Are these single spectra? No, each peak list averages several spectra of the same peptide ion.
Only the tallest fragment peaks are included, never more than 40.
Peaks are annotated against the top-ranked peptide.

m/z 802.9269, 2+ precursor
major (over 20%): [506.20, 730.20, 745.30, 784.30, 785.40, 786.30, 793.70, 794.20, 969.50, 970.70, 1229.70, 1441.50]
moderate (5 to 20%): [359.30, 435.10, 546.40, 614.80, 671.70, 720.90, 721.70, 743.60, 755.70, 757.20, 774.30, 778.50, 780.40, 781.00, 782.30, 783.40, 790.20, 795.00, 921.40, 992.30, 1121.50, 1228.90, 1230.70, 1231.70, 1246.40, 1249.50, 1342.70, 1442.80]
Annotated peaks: 359.30 = y3, 743.60 = y6, 969.50 = y8, 1246.40 = b10, 435.10 = b3-NH3, 506.20 = b4-NH3, 1342.70 = b11-NH3, 794.20 = prec-H2O 2+
Candidates: {"QC(cam)YALPERLDLVK": 0.90}
Modifications: carbamidomethylation on C2
Formula: C71H117N19O21S
Intensity explained: 30%
Taxon: Escherichia coli

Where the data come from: The sample was sourced from Escherichia coli. Fragmentation type: CID. Expect fragment mass errors of up to 0.5 m/z.